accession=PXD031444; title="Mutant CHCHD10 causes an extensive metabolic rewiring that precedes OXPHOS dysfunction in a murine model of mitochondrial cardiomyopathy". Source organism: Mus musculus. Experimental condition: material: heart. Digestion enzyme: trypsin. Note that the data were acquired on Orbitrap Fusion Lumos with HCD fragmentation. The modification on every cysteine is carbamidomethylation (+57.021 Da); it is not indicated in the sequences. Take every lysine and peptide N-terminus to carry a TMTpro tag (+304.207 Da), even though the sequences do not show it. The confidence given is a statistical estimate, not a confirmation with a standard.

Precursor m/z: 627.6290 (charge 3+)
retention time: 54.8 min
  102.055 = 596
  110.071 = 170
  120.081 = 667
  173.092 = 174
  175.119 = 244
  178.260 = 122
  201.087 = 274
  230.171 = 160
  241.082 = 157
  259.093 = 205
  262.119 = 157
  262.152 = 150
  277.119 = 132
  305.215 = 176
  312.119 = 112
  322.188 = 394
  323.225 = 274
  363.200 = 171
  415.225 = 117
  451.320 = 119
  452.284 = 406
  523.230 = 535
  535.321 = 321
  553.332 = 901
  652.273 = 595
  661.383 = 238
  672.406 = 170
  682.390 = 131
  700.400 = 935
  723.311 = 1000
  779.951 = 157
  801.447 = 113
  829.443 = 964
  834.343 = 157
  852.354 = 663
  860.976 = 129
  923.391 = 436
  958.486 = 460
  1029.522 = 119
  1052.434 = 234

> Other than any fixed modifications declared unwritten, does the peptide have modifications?
No, nothing to report.

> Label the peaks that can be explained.
102.055 E immonium | 120.081 F immonium | 173.092 internal-EA-CO | 175.119 y1 | 201.087 internal-EA | 241.082 internal-EE-H2O | 259.093 internal-EE | 262.119 y4^2 | 262.152 y2 | 277.119 internal-FE | 305.215 intact tag | 363.200 y3 | 452.284 b1 | 523.230 y4 | 535.321 b2-H2O | 553.332 b2 | 652.273 y5 | 672.406 a3 | 682.390 b3-H2O | 700.400 b3 | 723.311 y6 | 801.447 a4 | 829.443 b4 | 834.343 y7-H2O | 852.354 y7 | 923.391 y8 | 958.486 b5 | 1029.522 b6 | 1052.434 y9

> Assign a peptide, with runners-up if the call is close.
1. FTFEEAEAECTSR: very high